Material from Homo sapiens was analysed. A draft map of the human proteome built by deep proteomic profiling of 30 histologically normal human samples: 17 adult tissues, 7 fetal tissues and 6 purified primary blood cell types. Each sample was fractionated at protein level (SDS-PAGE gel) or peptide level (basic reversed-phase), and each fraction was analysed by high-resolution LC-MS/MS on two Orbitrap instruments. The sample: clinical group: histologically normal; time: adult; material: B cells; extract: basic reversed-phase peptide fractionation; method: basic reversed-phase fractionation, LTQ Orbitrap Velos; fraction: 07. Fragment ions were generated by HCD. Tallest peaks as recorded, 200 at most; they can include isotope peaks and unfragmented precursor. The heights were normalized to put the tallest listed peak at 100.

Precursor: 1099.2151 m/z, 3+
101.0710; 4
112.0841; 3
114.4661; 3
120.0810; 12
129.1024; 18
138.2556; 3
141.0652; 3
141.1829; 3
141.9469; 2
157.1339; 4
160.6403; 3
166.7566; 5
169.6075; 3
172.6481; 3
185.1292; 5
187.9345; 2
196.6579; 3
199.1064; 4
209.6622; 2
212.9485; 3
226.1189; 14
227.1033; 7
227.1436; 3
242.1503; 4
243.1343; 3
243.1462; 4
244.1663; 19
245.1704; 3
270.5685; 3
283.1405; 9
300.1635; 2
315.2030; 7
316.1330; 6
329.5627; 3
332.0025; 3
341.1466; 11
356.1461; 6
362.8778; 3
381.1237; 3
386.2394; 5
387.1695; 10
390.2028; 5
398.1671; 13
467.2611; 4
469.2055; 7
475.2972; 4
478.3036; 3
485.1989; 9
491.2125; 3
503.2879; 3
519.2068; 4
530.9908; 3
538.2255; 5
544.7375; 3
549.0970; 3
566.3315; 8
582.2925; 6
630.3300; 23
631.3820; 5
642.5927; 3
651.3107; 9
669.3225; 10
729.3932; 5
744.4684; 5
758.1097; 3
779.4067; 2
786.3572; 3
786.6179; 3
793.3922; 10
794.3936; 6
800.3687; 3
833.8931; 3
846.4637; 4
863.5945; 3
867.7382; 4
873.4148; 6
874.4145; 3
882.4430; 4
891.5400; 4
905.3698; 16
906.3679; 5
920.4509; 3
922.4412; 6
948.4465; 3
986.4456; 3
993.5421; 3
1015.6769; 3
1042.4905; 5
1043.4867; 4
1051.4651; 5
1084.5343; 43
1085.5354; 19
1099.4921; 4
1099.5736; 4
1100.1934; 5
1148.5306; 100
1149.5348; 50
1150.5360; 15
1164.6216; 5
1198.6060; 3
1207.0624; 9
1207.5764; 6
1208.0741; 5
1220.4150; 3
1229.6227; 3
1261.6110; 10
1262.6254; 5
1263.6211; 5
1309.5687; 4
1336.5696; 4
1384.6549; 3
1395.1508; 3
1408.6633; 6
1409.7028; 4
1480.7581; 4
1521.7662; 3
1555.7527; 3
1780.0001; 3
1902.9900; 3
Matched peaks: 244.1663 y2 +PK, 315.2030 y3 +A, 386.2394 y4 +A, 630.3300 y6 +PM(+15.99), 793.3922 y7 +Y, 922.4412 y8 +E, 1051.4651 y9 +E, 1148.5306 y10 +P, 1261.6110 y11 +L, 1521.7662 y13 +LF, 882.4430 y15^2+ +LE, 185.1292 b2 +IA, 242.1503 b3 +G, 467.2611 b5 +PQ, 582.2925 b6 +D, 669.3225 b7 +S, 1042.4905 b10 +PFE, 129.1024 y1-H2O, 227.1436 y2-NH3, 566.3315 y6-CH4SO, 729.3932 y7-CH4SO, 1084.5343 y10-CH4SO, 651.3107 b7-H2O, 157.1339 a2, 226.1189 int. AGP, 283.1405 int. GPQ, 316.1330 int. PM(+15.99)A, 341.1466 int. PQD, 356.1461 int. PEE, 387.1695 int. PM(+15.99)AA, 390.2028 int. ELF, 398.1671 int. GPQD, 503.2879 int. LELF, 519.2068 int. PEEY, 101.0710 Imm-Q, 120.0810 Imm-F, 245.1704 y2 13C, 794.3936 y7 13C, 1043.4867 b10 13C, 1085.5354 y10-CH4SO 13C, 1149.5348 y10 13C, 1150.5360 y10 13C2, 1262.6254 y11 13C, 1263.6211 y11 13C2
Candidate sequences:
1) IAGPQDSPFEGGTFKLELFLPEEYPM(+15.99)AAPK, probability 0.99
Modifications: oxidation on M26 | Formula: C153H227N33O46S | Intensity explained: 64% | Backbone bonds with an ion: 17 of 29 | Protein match: Ubiquitin-conjugating enzyme E2 N (UBE2N, P61088) | Location: 39-68 | Order not fixed by the main ion series: I1-A2, P4-Q5, P8-E10, G11-K15, L16-E17, L18-F19, P25-M26, P29-K30